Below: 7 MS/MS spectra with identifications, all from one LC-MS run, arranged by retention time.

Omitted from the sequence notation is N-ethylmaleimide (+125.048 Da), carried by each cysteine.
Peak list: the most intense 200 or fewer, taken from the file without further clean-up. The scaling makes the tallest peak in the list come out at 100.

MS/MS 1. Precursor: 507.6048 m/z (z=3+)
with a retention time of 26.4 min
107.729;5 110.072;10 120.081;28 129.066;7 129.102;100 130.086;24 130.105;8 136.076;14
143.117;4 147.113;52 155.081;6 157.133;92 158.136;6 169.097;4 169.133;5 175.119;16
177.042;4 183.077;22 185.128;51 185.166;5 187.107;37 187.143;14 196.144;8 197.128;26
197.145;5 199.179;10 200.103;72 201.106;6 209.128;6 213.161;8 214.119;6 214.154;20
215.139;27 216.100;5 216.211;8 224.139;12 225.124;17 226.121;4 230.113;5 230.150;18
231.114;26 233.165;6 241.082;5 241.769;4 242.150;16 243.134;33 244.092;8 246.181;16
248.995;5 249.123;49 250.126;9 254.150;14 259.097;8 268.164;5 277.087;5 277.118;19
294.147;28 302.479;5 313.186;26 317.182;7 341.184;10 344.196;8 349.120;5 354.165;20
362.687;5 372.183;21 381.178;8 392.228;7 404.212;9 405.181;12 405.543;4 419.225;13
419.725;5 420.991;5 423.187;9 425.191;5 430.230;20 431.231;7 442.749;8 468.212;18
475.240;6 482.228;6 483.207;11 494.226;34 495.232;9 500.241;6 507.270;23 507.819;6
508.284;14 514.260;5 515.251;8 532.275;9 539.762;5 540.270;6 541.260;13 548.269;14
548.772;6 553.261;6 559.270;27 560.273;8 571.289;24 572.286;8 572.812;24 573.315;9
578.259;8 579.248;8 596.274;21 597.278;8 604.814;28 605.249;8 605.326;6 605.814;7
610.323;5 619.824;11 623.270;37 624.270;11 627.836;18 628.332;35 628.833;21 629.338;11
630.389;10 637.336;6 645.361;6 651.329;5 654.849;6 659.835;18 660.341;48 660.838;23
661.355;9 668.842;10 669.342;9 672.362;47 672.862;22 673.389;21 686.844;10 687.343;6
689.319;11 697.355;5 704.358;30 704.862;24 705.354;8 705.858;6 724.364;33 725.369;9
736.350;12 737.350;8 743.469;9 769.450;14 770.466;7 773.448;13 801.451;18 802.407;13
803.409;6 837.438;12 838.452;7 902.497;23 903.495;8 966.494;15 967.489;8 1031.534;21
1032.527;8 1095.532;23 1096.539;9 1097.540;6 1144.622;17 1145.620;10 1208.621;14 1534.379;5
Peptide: IAQLEEIKQSSM[Oxidation]K, probability 99%
Calculated mass: 1519.7916 Da
Observed mass: 1519.793 Da
What each peak is: 147.113 (y1), 294.147 (y2), 381.178 (y3), 468.212 (y4), 596.274 (y5), 724.364 (y6), 362.687 (y6++), 837.438 (y7), 419.225 (y7++), 966.494 (y8), 1095.532 (y9), 548.269 (y9++), 1208.621 (y10), 604.814 (y10++), 668.842 (y11++), 704.358 (y12++), 185.128 (b2), 313.186 (b3), 129.102 (y1-H2O), 130.086 (y1-NH3), 230.150 (y2-CH4SO), 277.118 (y2-NH3), 317.182 (y3-CH4SO), 404.212 (y4-CH4SO), 532.275 (y5-CH4SO), 578.259 (y5-H2O), 579.248 (y5-NH3), 773.448 (y7-CH4SO), 902.497 (y8-CH4SO), 475.240 (y8-NH3++), 1031.534 (y9-CH4SO), 539.762 (y9-NH3++), 1144.622 (y10-CH4SO), 572.812 (y10-CH4SO++), 659.835 (y11-H2O++), 672.362 (y12-CH4SO++), 605.326 (b11-H2O++), 157.133 (a2), 130.105 (y1-H2O M+1), 158.136 (a2 M+1), 419.725 (y7++ M+1), 548.772 (y9++ M+1), 573.315 (y10-CH4SO++ M+1), 597.278 (y5 M+1), 669.342 (y11++ M+1), 672.862 (y12-CH4SO++ M+1), 704.862 (y12++ M+1), 725.369 (y6 M+1), 903.495 (y8-CH4SO M+1), 967.489 (y8 M+1), 1096.539 (y9 M+1), 1097.540 (y9 M+2), 1145.620 (y10-CH4SO M+1)

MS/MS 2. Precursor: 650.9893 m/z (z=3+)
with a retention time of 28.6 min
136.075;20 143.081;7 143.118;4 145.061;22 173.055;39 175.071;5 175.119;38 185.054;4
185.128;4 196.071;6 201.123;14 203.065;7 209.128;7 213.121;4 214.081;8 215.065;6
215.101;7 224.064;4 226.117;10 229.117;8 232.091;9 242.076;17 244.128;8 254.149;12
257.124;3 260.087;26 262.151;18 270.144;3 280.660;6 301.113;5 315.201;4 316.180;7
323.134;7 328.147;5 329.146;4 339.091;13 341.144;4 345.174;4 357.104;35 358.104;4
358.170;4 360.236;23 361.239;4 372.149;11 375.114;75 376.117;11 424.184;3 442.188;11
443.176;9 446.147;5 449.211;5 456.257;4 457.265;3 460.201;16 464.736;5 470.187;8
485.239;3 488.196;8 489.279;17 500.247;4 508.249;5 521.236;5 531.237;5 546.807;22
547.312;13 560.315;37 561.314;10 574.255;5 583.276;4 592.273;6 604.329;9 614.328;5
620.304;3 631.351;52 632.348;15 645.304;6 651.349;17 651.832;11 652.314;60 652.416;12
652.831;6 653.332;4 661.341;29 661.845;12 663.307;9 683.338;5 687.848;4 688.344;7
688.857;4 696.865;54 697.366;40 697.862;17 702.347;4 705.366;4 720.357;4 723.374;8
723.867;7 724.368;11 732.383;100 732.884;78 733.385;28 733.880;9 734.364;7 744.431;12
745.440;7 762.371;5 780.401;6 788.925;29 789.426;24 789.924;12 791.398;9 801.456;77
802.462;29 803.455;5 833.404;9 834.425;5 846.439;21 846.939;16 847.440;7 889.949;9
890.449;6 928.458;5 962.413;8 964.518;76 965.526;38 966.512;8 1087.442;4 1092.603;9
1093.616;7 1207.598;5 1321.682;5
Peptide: DGSDIAANDKYGLAAEGKR, probability 99%
Calculated mass: 1949.9443 Da
Observed mass: 1949.946 Da
What each peak is: 175.119 (y1), 360.236 (y3), 489.279 (y4), 560.315 (y5), 280.660 (y5++), 631.351 (y6), 316.180 (y6++), 744.431 (y7), 801.456 (y8), 964.518 (y9), 1092.603 (y10), 546.807 (y10++), 604.329 (y11++), 1321.682 (y12), 661.341 (y12++), 696.865 (y13++), 732.383 (y14++), 788.925 (y15++), 846.439 (y16++), 889.949 (y17++), 173.055 (b2), 260.087 (b3), 375.114 (b4), 488.196 (b5), 614.328 (y6-NH3), 687.848 (y13-H2O++), 688.344 (y13-NH3++), 723.374 (y14-H2O++), 780.401 (y15-NH3++), 242.076 (b3-H2O), 357.104 (b4-H2O), 470.187 (b5-H2O), 145.061 (a2), 232.091 (a3), 460.201 (a5), 645.304 (prec-NH3+++), 143.081 (int(AA)), 175.071 (int(SD-CO)), 185.054 (int(SD-H2O)), 185.128 (int(IA)), 201.123 (int(DI-CO)), 203.065 (int(SD)), 229.117 (int(DI)), 244.128 (int(DK)), 257.124 (int(AAN)), 301.113 (int(AND)), 329.146 (int(AAEG)), 358.170 (int(NDK)), 372.149 (int(AAND)), 521.236 (int(NDKY)), 136.075 (imm. Y), 358.104 (b4-H2O M+1), 361.239 (y3 M+1), 376.117 (b4 M+1), 547.312 (y10++ M+1), 561.314 (y5 M+1), 661.845 (y12++ M+1), 697.366 (y13++ M+1), 697.862 (y13++ M+2), 732.884 (y14++ M+1), 733.385 (y14++ M+2), 733.880 (y14++ M+3), 745.440 (y7 M+1), 789.426 (y15++ M+1), 789.924 (y15++ M+2), 802.462 (y8 M+1), 846.939 (y16++ M+1), 847.440 (y16++ M+2), 890.449 (y17++ M+1), 965.526 (y9 M+1)

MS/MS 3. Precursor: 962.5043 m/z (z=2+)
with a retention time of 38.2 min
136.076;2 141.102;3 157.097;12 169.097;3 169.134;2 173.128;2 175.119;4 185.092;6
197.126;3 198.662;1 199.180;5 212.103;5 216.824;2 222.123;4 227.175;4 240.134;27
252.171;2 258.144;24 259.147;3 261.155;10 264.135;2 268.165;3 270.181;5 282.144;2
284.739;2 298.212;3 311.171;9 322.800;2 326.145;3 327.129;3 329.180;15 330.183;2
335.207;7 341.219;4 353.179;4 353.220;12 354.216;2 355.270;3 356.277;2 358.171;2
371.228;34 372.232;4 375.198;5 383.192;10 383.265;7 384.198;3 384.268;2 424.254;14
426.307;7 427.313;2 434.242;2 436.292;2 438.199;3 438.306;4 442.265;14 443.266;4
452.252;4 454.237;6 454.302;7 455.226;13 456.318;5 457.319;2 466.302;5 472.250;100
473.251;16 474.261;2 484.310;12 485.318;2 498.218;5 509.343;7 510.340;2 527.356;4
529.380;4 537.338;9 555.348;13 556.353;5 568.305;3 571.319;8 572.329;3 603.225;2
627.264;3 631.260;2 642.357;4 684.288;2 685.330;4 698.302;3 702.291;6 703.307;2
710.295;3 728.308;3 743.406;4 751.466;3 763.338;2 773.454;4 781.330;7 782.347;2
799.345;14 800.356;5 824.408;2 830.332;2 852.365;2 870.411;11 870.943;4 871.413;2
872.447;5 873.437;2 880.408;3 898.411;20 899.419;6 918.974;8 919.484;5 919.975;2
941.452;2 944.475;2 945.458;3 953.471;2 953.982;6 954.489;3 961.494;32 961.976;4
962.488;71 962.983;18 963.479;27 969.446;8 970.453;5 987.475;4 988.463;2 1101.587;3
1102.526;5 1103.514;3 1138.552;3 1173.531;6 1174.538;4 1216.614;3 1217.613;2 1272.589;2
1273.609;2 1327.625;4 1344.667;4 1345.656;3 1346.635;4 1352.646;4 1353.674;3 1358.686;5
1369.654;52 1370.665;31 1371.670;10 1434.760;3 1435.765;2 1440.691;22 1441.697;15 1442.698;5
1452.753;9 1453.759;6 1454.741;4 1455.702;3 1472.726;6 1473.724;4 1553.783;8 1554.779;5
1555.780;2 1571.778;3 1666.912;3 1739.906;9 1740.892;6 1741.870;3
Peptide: EKLIAPVADDETAVPNNK, probability 99%
Calculated mass: 1922.9949 Da
Observed mass: 1922.994 Da
What each peak is: 261.155 (y2), 375.198 (y3), 472.250 (y4), 571.319 (y5), 642.357 (y6), 743.406 (y7), 872.447 (y8), 987.475 (y9), 1173.531 (y11), 1272.589 (y12), 1369.654 (y13), 685.330 (y13++), 1440.691 (y14), 1553.783 (y15), 258.144 (b2), 371.228 (b3), 484.310 (b4), 555.348 (b5), 751.466 (b7), 1353.674 (b13), 1452.753 (b14), 358.171 (y3-NH3), 454.237 (y4-H2O), 455.226 (y4-NH3), 240.134 (b2-H2O), 353.220 (b3-H2O), 466.302 (b4-H2O), 537.338 (b5-H2O), 456.318 (a4), 527.356 (a5), 953.982 (prec-NH3++), 141.102 (int(AP-CO)), 169.097 (int(AP)), 169.134 (int(PV-CO)), 197.126 (int(PV)), 199.180 (int(LI-CO)), 212.103 (int(PN)), 227.175 (int(LI)), 268.165 (int(APV)), 298.212 (int(LIA)), 311.171 (int(VPN)), 326.145 (int(PNN)), 355.270 (int(KLI)), 383.192 (int(PVAD)), 426.307 (int(KLIA)), 498.218 (int(PVADD)), 627.264 (int(PVADDE)), 259.147 (b2 M+1), 372.232 (b3 M+1), 384.198 (int(PVAD) M+1), 427.313 (int(KLIA) M+1), 457.319 (a4 M+1), 473.251 (y4 M+1), 485.318 (b4 M+1), 556.353 (b5 M+1), 954.489 (prec-NH3++ M+1), 1174.538 (y11 M+1), 1370.665 (y13 M+1), 1371.670 (y13 M+2), 1441.697 (y14 M+1), 1442.698 (y14 M+2), 1453.759 (b14 M+1), 1554.779 (y15 M+1), 1555.780 (y15 M+2)
Looks chimeric with: SPPAVQQDNVDEDLIRK, 2+, precursor 962.49. Ions: 185.092 (b2), 282.144 (b3), 353.179 (b4), 452.252 (b5), 529.380 (y4), 773.454 (y6), 1101.587 (y9), 1216.614 (y10), 1344.667 (y11), 1472.726 (y12)

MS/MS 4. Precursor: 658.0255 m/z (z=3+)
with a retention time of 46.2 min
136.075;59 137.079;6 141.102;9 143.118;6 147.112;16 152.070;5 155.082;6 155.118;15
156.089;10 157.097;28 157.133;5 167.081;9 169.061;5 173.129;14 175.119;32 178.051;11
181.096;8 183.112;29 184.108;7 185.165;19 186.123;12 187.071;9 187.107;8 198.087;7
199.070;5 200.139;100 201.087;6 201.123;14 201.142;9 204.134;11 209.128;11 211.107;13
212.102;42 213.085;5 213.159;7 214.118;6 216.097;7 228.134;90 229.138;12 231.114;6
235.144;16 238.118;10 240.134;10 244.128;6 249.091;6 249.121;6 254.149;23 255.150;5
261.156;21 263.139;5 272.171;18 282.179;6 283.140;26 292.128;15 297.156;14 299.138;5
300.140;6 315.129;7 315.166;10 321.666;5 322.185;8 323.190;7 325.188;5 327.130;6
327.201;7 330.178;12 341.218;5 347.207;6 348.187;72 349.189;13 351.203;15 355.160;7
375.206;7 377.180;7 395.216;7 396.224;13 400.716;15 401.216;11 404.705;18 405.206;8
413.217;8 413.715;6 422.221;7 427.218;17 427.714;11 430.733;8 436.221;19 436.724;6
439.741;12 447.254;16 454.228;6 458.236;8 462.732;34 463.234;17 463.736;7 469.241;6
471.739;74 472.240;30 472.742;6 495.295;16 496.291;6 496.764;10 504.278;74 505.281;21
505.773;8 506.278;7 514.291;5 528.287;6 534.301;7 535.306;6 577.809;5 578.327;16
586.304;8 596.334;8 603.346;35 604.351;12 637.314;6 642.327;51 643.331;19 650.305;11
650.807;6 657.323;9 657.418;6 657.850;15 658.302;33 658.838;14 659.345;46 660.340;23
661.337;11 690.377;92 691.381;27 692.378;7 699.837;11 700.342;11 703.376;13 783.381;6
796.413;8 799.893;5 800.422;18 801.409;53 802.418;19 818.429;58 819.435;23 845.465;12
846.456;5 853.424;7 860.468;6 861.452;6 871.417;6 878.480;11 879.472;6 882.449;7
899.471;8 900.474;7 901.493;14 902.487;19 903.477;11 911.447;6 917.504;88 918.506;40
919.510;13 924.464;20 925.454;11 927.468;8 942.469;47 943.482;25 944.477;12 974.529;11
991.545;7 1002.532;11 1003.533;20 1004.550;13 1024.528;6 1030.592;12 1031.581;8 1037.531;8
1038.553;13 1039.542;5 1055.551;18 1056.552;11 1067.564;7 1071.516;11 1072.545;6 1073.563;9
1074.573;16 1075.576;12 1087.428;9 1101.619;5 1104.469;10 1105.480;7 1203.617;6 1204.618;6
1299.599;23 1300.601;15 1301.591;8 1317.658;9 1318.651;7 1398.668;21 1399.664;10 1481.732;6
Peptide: EGVKVM[Oxidation]PNAIVQSVGVSGGK, probability 98%
Calculated mass: 1971.0459 Da
Observed mass: 1971.055 Da
What each peak is: 147.112 (y1), 204.134 (y2), 261.156 (y3), 348.187 (y4), 447.254 (y5), 504.278 (y6), 603.346 (y7), 690.377 (y8), 818.429 (y9), 917.504 (y10), 1030.592 (y11), 1101.619 (y12), 187.071 (b2), 660.340 (b6), 436.221 (b8++), 942.469 (b9), 471.739 (b9++), 1055.551 (b10), 528.287 (b10++), 577.809 (b11++), 186.123 (y2-H2O), 187.107 (y2-NH3), 244.128 (y3-NH3), 330.178 (y4-H2O), 800.422 (y9-H2O), 801.409 (y9-NH3), 400.716 (y9-H2O++), 169.061 (b2-H2O), 396.224 (b4-H2O), 495.295 (b5-H2O), 642.327 (b6-H2O), 321.666 (b6-H2O++), 853.424 (b8-H2O), 427.218 (b8-H2O++), 924.464 (b9-H2O), 462.732 (b9-H2O++), 157.097 (int(GV)), 184.108 (int(PN-CO)), 185.165 (int(IV-CO)), 198.087 (int(QS-H2O)), 200.139 (int(VQ-CO)), 212.102 (int(PN)), 213.159 (int(IV)), 216.097 (int(QS)), 228.134 (int(VQ)), 283.140 (int(PNA)), 297.156 (int(VQS-H2O)), 315.166 (int(VQS)), 341.218 (int(IVQ)), 375.206 (int(KVM[Oxidation])), 201.142 (int(VQ-CO) M+1), 229.138 (int(VQ) M+1), 349.189 (y4 M+1), 401.216 (y9-H2O++ M+1), 436.724 (b8++ M+1), 463.234 (b9-H2O++ M+1), 463.736 (b9-H2O++ M+2), 472.240 (b9++ M+1), 472.742 (b9++ M+2), 505.281 (y6 M+1), 604.351 (y7 M+1), 643.331 (b6-H2O M+1), 691.381 (y8 M+1), 802.418 (y9-NH3 M+1), 819.435 (y9 M+1), 918.506 (y10 M+1), 919.510 (y10 M+2), 1056.552 (b10 M+1)

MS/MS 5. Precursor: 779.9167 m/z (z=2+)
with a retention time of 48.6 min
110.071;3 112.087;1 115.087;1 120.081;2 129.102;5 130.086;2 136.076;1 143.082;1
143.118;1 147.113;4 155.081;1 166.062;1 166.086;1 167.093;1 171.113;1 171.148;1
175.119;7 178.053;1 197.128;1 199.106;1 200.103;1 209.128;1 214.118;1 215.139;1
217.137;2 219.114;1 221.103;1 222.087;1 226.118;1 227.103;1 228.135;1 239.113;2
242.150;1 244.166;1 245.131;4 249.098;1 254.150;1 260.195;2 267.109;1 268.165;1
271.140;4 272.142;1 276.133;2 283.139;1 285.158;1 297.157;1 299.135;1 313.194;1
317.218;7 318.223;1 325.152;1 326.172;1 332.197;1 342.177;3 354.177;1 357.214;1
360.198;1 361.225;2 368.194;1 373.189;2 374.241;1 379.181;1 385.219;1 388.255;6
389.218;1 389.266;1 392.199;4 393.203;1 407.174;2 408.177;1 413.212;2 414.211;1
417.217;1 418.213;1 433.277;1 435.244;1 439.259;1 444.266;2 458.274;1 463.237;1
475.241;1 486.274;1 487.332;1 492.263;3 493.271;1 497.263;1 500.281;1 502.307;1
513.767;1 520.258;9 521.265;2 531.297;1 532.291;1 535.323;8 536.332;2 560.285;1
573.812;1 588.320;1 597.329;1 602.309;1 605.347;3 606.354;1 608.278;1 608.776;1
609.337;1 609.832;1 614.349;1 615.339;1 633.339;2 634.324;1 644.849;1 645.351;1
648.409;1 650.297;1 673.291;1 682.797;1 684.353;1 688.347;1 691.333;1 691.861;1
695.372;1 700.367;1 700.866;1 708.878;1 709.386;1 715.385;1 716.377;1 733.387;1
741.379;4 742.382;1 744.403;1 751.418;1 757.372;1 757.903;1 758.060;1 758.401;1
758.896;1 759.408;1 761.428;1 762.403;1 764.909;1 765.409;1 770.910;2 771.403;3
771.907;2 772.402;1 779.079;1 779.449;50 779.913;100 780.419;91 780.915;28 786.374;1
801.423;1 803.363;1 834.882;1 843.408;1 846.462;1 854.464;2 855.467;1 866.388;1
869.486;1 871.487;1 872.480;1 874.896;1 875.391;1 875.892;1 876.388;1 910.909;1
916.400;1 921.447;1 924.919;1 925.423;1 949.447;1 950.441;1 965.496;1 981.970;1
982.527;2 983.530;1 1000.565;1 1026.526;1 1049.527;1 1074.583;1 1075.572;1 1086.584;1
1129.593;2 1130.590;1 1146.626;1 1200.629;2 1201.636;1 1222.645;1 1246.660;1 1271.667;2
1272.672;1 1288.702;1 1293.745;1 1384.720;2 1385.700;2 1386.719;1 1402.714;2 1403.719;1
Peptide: AAQAAFQLGSPWRR, probability 99%
Calculated mass: 1557.8164 Da
Observed mass: 1557.819 Da
What each peak is: 175.119 (y1), 614.349 (y4), 758.401 (y6), 871.487 (y7), 500.281 (y8++), 1146.626 (y9), 573.812 (y9++), 609.337 (y10++), 1288.702 (y11), 644.849 (y11++), 708.878 (y12++), 744.403 (y13++), 143.082 (b2), 271.140 (b3), 342.177 (b4), 413.212 (b5), 560.285 (b6), 688.347 (b7), 801.423 (b8), 1384.720 (b13), 597.329 (y4-NH3), 684.353 (y5-NH3), 741.379 (y6-NH3), 854.464 (y7-NH3), 982.527 (y8-NH3), 1129.593 (y9-NH3), 1200.629 (y10-NH3), 1271.667 (y11-NH3), 700.367 (y12-NH3++), 325.152 (b4-NH3), 115.087 (a2), 385.219 (a5), 532.291 (a6), 770.910 (prec-H2O++), 771.403 (prec-NH3++), 779.913 (prec++), 389.218 (int(FQL)), 112.087 (imm. R-NH3), 120.081 (imm. F), 272.142 (b3 M+1), 645.351 (y11++ M+1), 700.866 (y12-NH3++ M+1), 742.382 (y6-NH3 M+1), 759.408 (y6 M+1), 771.907 (prec-NH3++ M+1), 772.402 (prec-NH3++ M+2), 780.419 (prec++ M+1), 780.915 (prec++ M+2), 855.467 (y7-NH3 M+1), 983.530 (y8-NH3 M+1), 1130.590 (y9-NH3 M+1), 1201.636 (y10-NH3 M+1), 1272.672 (y11-NH3 M+1)
Looks chimeric with: TREGNDLYHEM[Oxidation]IESGVINLK, 3+, precursor 778.72. Ions: 147.113 (y1), 260.195 (y2), 374.241 (y3), 673.291 (b6), 786.374 (b7), 1385.700 (y12)

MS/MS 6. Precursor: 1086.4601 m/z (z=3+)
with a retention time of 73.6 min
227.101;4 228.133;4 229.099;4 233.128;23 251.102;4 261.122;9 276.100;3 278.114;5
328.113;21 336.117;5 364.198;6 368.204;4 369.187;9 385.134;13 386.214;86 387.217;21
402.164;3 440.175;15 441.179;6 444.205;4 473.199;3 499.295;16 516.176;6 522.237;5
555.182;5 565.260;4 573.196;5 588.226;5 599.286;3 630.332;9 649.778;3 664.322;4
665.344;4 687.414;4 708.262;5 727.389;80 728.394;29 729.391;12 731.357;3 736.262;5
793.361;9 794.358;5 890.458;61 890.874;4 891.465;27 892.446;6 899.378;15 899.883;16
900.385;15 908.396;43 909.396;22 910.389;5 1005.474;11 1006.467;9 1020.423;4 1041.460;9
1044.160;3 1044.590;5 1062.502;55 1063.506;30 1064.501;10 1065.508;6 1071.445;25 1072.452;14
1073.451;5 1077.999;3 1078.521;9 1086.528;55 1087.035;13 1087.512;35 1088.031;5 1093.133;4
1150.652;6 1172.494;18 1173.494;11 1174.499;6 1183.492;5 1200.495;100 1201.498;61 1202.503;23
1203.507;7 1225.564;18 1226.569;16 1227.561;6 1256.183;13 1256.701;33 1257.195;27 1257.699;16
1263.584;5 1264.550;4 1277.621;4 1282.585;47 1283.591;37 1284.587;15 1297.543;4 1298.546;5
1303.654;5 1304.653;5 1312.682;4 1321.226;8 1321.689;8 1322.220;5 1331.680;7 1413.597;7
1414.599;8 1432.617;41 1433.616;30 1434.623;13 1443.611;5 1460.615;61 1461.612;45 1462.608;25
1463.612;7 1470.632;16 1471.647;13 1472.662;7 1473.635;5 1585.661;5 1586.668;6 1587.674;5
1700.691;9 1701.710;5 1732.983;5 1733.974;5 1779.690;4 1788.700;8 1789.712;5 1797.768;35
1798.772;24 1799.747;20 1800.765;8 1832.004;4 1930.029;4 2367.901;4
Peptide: YNMRVEDYEPYPDDGMGYGDYPMLPNR, probability 99%
Calculated mass: 3256.3576 Da
Observed mass: 3256.358 Da
What each peak is: 386.214 (y3), 499.295 (y4), 630.332 (y5), 727.389 (y6), 364.198 (y6++), 890.458 (y7), 1005.474 (y8), 1062.502 (y9), 1225.564 (y10), 1282.585 (y11), 1413.597 (y12), 1470.632 (y13), 1585.661 (y14), 1700.691 (y15), 1797.768 (y16), 899.378 (y16++), 278.114 (b2), 565.260 (b4), 664.322 (b5), 793.361 (b6), 908.396 (b7), 1071.445 (b8), 1200.495 (b9), 1297.543 (b10), 1460.615 (b11), 2367.901 (b20), 368.204 (y3-H2O), 369.187 (y3-NH3), 1264.550 (y11-H2O), 890.874 (y16-NH3++), 1020.423 (y18-H2O++), 1183.492 (b9-NH3), 1443.611 (b11-NH3), 1172.494 (a9), 1432.617 (a11), 227.101 (int(EP)), 229.099 (int(PM)), 233.128 (int(PY-CO)), 261.122 (int(PY)), 328.113 (int(PDD)), 336.117 (int(YGD)), 385.134 (int(PDDG)), 387.217 (int(MRV)), 473.199 (int(PYPD)), 516.176 (int(PDDGM)), 573.196 (int(PDDGMG)), 588.226 (int(PYPDD)), 728.394 (y6 M+1), 794.358 (b6 M+1), 891.465 (y7 M+1), 899.883 (y16++ M+1), 900.385 (y16++ M+2), 909.396 (b7 M+1), 1063.506 (y9 M+1), 1064.501 (y9 M+2), 1065.508 (y9 M+3), 1072.452 (b8 M+1), 1073.451 (b8 M+2), 1173.494 (a9 M+1), 1174.499 (a9 M+2), 1201.498 (b9 M+1), 1202.503 (b9 M+2), 1203.507 (b9 M+3), 1226.569 (y10 M+1), 1283.591 (y11 M+1), 1284.587 (y11 M+2), 1298.546 (b10 M+1), 1414.599 (y12 M+1), 1433.616 (a11 M+1), 1434.623 (a11 M+2), 1461.612 (b11 M+1), 1462.608 (b11 M+2), 1463.612 (b11 M+3), 1471.647 (y13 M+1), 1472.662 (y13 M+2), 1586.668 (y14 M+1), 1587.674 (y14 M+2), 1798.772 (y16 M+1)

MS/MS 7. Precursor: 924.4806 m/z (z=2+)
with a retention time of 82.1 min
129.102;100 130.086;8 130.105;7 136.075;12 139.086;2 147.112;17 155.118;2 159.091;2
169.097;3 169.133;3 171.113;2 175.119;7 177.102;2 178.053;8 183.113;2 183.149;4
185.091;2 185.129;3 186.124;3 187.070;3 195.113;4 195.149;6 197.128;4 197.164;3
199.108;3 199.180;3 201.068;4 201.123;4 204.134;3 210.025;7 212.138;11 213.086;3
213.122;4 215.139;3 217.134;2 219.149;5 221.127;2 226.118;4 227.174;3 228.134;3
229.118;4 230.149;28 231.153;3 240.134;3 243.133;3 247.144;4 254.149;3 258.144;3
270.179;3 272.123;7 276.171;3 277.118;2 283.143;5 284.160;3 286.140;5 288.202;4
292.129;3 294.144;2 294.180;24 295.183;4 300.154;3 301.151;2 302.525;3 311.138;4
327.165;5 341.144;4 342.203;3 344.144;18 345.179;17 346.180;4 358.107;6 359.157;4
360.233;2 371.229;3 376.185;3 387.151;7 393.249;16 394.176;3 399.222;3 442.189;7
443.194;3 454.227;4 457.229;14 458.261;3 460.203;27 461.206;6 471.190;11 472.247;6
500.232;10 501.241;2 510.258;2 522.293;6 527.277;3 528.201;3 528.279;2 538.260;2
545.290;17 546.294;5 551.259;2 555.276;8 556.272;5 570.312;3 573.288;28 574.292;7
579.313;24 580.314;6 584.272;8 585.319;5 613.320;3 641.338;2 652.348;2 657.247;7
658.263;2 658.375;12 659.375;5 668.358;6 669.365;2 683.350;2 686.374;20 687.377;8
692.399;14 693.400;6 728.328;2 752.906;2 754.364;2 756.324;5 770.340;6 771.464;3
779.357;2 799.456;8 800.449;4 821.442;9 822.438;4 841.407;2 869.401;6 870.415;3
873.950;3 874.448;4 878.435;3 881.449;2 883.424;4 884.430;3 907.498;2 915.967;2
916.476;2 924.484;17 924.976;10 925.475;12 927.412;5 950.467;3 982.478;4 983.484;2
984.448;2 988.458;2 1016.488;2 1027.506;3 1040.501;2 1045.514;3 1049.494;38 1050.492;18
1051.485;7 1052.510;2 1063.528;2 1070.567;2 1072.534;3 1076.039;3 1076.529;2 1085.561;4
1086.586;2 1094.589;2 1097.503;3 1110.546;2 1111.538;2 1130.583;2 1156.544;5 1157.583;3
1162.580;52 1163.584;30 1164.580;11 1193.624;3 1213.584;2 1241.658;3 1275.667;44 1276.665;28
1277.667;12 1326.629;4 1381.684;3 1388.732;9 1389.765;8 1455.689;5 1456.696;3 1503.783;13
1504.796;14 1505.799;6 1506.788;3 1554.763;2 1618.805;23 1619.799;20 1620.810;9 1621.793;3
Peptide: TKDDIIICEIGEVFK, probability 99%
Calculated mass: 1846.9387 Da
Observed mass: 1846.947 Da
What each peak is: 147.112 (y1), 294.180 (y2), 393.249 (y3), 522.293 (y4), 579.313 (y5), 692.399 (y6), 821.442 (y7), 1049.494 (y8), 1162.580 (y9), 1275.667 (y10), 1388.732 (y11), 1503.783 (y12), 1618.805 (y13), 873.950 (y14++), 230.149 (b2), 345.179 (b3), 460.203 (b4), 573.288 (b5), 686.374 (b6), 799.456 (b7), 1027.506 (b8), 1156.544 (b9), 1455.689 (b12), 1554.763 (b13), 129.102 (y1-H2O), 130.086 (y1-NH3), 276.171 (y2-H2O), 212.138 (b2-H2O), 213.122 (b2-NH3), 327.165 (b3-H2O), 442.189 (b4-H2O), 555.276 (b5-H2O), 668.358 (b6-H2O), 545.290 (a5), 658.375 (a6), 771.464 (a7), 915.967 (prec-NH3++), 171.113 (int(IG)), 187.070 (int(GE)), 199.180 (int(II-CO)), 201.123 (int(DI-CO)), 215.139 (int(EI-CO)), 219.149 (int(VF-CO)), 227.174 (int(II)), 229.118 (int(DI)), 243.133 (int(EI)), 247.144 (int(VF)), 286.140 (int(GEV)), 300.154 (int(EIG)), 342.203 (int(DII)), 344.144 (int(DDI)), 358.107 (int(CE)), 359.157 (int(KDD)), 376.185 (int(EVF)), 399.222 (int(IGEV)), 457.229 (int(DDII)), 471.190 (int(ICE)), 584.272 (int(IICE)), 130.105 (y1-H2O M+1), 231.153 (b2 M+1), 295.183 (y2 M+1), 346.180 (b3 M+1), 443.194 (b4-H2O M+1), 461.206 (b4 M+1), 546.294 (a5 M+1), 574.292 (b5 M+1), 580.314 (y5 M+1), 659.375 (a6 M+1), 669.365 (b6-H2O M+1), 687.377 (b6 M+1), 693.400 (y6 M+1), 822.438 (y7 M+1), 874.448 (y14++ M+1), 916.476 (prec-NH3++ M+1), 1050.492 (y8 M+1), 1163.584 (y9 M+1), 1164.580 (y9 M+2), 1276.665 (y10 M+1), 1277.667 (y10 M+2), 1456.696 (b12 M+1), 1504.796 (y12 M+1), 1505.799 (y12 M+2), 1619.799 (y13 M+1), 1620.810 (y13 M+2)

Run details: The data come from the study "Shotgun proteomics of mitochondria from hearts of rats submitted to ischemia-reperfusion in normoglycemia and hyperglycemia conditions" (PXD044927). Source organism: Rattus norvegicus. Study of how hyperglycemia affects heart sensitivity to ischemia-reperfusion. Isolated rat hearts were perfused ex vivo with normoglycemic or hyperglycemic Krebs-Henseleit buffer and submitted to ischemia-reperfusion, and cardiac mitochondria were analysed by label-free shotgun proteomics. Protease: trypsin. MS/MS acquired on Q Exactive HF.